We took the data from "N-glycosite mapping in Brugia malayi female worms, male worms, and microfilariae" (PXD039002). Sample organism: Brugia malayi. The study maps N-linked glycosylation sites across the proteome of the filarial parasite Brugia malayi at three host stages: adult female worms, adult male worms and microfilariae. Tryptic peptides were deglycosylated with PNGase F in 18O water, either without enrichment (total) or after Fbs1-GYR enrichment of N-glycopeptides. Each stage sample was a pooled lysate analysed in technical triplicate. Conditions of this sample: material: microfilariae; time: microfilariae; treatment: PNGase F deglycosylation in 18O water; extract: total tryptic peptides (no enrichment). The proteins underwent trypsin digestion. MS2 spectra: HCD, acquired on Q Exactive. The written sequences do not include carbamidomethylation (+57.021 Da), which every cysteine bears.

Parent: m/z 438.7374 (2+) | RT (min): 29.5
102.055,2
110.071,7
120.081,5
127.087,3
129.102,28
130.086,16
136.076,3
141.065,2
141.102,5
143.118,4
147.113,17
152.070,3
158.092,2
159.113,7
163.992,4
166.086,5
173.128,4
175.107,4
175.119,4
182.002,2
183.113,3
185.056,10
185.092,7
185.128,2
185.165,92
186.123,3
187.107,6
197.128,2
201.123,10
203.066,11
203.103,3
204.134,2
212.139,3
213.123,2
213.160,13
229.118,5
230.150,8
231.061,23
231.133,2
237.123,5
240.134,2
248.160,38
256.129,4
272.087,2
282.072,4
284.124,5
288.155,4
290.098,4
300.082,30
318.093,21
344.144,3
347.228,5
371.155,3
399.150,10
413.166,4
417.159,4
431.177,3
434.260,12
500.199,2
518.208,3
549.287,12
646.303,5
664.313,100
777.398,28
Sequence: VIDDSVTK (almost certain, 99%)
Mods: none
Molecular formula: C37H65N9O15
Theoretical neutral mass: 875.4600 Da
Error: +0.3 ppm
Bond coverage: 7 of 7
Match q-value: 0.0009
Cleavage: one end was not made by the enzyme
Order not shown by the fragments: none
Fragment annotation:
  129.102 y1-H2O
  130.086 y1-NH3
  147.113 y1
  159.113 internal-SV-CO
  173.128 internal-VT-CO
  183.113 internal-VT-H2O
  185.056 internal-DS-H2O
  185.165 a2
  187.107 internal-SV
  201.123 internal-VT
  203.066 internal-DS
  213.160 b2
  229.118 internal-ID
  230.150 y2-H2O
  231.061 internal-DD
  231.133 y2-NH3
  248.160 y2
  288.155 internal-SVT
  300.082 internal-DDS-H2O
  318.093 internal-DDS
  344.144 internal-IDD
  347.228 y3
  417.159 internal-DDSV
  431.177 internal-IDDS
  434.260 y4
  549.287 y5
  646.303 y6-H2O
  664.313 y6
  777.398 y7